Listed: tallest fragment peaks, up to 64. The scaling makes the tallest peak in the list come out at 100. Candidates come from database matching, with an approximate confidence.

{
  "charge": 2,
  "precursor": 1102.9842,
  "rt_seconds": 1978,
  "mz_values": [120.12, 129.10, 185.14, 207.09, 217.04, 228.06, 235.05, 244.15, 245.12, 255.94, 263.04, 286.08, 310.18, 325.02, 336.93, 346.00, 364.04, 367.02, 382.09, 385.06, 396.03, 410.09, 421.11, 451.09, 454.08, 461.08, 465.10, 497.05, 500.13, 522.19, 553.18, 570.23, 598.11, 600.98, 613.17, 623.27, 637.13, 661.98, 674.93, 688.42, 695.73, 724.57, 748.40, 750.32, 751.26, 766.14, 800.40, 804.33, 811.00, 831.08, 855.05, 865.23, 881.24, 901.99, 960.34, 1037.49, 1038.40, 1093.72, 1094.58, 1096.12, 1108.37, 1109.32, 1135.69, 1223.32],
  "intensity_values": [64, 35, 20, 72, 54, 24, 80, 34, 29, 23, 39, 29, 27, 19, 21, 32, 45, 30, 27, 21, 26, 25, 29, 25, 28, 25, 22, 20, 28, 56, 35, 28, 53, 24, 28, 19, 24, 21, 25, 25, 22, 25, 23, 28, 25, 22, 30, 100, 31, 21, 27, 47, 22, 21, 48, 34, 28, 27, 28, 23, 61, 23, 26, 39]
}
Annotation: y3 = 421.11; y4 = 522.19; y5 = 637.13; y6 = 750.32; y7 = 865.23; y9 = 1037.49; y10 = 1108.37; y11 = 1223.32; y15++ = 804.33; y16++ = 855.05; b2 = 235.05; b3 = 382.09; b4 = 497.05; b5 = 598.11; b2-H2O = 217.04; b3-H2O = 364.04; a2 = 207.09; a5 = 570.23; precursor-H2O++ = 1093.72; Imm-F = 120.12; y9 13C = 1038.40; y10 13C = 1109.32
First choice: SFFDTPSAEDAGDDLDTVFR
Confidence in the match: 99%
Monoisotopic mass: 2203.9546 Da | Precursor mass error: -0.3 ppm | Share of listed intensity explained: 47% | Bond coverage: 12 of 19 | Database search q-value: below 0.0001 | Stretches of unproven order: S1-F2, P6-E9, G12-D13, V18-R20

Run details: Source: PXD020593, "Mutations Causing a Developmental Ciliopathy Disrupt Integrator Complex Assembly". Species listed for the study: Drosophila melanogaster and Homo sapiens. The sample: strain: S2. The protein sample was treated with trypsin for digestion. The mass spectrometer used for acquisition was Orbitrap Fusion. Fragments were measured at unit resolution, so match them within 0.5 m/z.